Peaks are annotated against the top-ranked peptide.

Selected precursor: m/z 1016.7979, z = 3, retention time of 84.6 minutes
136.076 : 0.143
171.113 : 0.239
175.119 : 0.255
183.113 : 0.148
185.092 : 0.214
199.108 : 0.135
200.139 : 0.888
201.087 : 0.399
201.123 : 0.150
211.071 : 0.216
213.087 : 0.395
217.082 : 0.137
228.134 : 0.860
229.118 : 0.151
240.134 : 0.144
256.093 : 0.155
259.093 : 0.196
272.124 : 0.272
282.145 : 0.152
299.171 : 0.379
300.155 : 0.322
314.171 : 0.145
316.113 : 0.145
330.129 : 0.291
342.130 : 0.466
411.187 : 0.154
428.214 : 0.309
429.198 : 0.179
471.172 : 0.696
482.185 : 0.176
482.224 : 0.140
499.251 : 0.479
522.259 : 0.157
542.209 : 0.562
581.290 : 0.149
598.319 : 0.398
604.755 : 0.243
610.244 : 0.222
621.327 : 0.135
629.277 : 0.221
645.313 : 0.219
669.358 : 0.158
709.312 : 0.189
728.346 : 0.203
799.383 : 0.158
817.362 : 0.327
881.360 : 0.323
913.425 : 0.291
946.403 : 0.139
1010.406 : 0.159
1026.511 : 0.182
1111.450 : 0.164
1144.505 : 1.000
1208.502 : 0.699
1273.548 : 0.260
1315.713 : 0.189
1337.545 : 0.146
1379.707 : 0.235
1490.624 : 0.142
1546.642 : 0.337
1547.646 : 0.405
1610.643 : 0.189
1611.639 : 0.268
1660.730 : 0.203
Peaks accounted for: {"175.119": "y1 +R", "482.185": "y3 +C(cam)M(ox)", "610.244": "y4 +Q", "709.312": "y5 +V", "881.360": "y7 +GD", "1010.406": "y8 +E", "1111.450": "y9 +T", "1208.502": "y10 +P", "604.755": "y10++", "1337.545": "y11 +E", "1610.643": "y14 +GSE", "228.134": "b2 +NL", "299.171": "b3 +A", "428.214": "b4 +E", "499.251": "b5 +A", "598.319": "b6 +V", "669.358": "b7 +A", "913.425": "b9 +ED", "1026.511": "b10 +L", "645.313": "y5-CH4SO", "817.362": "y7-CH4SO", "946.403": "y8-CH4SO", "1144.505": "y10-CH4SO", "1273.548": "y11-CH4SO", "1546.642": "y14-CH4SO", "282.145": "b3-NH3", "411.187": "b4-NH3", "482.224": "b5-NH3", "581.290": "b6-NH3", "200.139": "a2", "171.113": "internal AV", "199.108": "internal PT", "201.087": "internal AE", "201.123": "internal DL-CO", "217.082": "internal SE", "229.118": "internal DL", "259.093": "internal EE", "272.124": "internal AEA", "300.155": "internal EAV", "314.171": "internal LAE", "316.113": "internal AED", "429.198": "internal AEDL", "1547.646": "y14-CH4SO isotope", "1611.639": "y14 isotope"}
Matches:
1. NLAEAVAEDLAEVLGSEEPTEGDVQC(cam)M(ox)R, probability 0.99
Molecular formula: C124H202N34O51S2
Monoisotopic mass: 3047.3700 Da
Error: +0.6 ppm
Protein: Xin actin-binding repeat-containing protein 1 (XIRP1, Q702N8)
Position in protein: 68-95
Taxon: Homo sapiens
Order not fixed by the main ion series: N1-L2, E8-D9, A11-L14, G15-E17, G22-D23, C26-M27

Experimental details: The sample was obtained from Homo sapiens. The sample: clinical group: histologically normal; time: fetal; material: heart; extract: SDS-PAGE gel protein fractionation; method: gel fractionation, LTQ Orbitrap Velos; fraction: 07. Proteins were subjected to digestion with trypsin. Which fragmentation method? HCD.